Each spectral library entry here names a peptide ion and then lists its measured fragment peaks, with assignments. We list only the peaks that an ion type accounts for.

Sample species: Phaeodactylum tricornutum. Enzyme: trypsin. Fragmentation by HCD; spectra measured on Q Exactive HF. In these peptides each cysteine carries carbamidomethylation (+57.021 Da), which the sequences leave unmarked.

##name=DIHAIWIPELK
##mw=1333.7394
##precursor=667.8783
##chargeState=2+
     peak_mz  Abundance %          ion
      110.07          100       imm. H
      129.10           83       y1-H2O
      159.09           36       imm. W
      260.20           22           y2
      366.18           36           b3
      371.21           21 internal AIW
      437.22           83           b4
      486.29           95           y4
      550.29           20           b5
Chance of being right: 99%

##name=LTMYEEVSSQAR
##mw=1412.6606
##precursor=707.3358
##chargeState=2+
     peak_mz  Abundance %          ion
      101.07           14       imm. Q
      104.05           46       imm. M
      136.08          100       imm. Y
      158.09            8       y1-NH3
      175.12           40           y1
      187.14           24           a2
      197.13           26       b2-H2O
      215.14           26           b2
      265.12            7 internal YE-CO
      293.11           14  internal YE
      328.17           19       b3-H2O
      422.16            7 internal YEE
      461.25           15           y4
      548.28           41           y5
      647.35           36           y6
      776.39           46           y7
      905.43           56           y8
     1068.50           51           y9
     1199.54           26          y10
Chance of being right: 99%